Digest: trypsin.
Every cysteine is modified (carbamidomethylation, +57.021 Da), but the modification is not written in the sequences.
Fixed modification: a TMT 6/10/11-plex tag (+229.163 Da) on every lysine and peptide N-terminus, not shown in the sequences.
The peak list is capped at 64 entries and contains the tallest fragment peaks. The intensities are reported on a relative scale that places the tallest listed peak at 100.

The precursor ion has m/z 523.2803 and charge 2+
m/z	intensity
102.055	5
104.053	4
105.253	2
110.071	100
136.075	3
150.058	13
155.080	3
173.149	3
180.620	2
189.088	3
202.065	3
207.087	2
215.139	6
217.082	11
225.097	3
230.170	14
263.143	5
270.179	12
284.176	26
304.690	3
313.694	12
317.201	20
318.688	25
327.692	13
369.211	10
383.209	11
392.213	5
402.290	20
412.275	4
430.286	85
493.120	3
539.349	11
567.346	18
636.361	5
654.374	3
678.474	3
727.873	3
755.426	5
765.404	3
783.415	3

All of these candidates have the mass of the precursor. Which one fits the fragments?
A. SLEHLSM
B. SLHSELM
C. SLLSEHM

(B)
A count of matched b and y ions gives 3 for A, 9 for B and 3 for C.

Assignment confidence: very high
Peak identities: 102.06 [immonium E], 104.05 [immonium M], 110.07 [immonium H], 150.06 [y1], 189.09 [internal SE-28], 207.09 [internal HS-18], 217.08 [internal SE], 225.10 [internal HS], 230.17 [cleaved tag], 263.14 [y2], 317.20 [b1], 318.69 [b4-18^2+], 327.69 [b4^2+], 383.21 [b5-18^2+], 392.21 [b5^2+], 402.29 [a2], 412.28 [b2-18], 430.29 [b2], 539.35 [a3], 567.35 [b3], 636.36 [b4-18], 654.37 [b4], 755.43 [a5], 765.40 [b5-18], 783.42 [b5]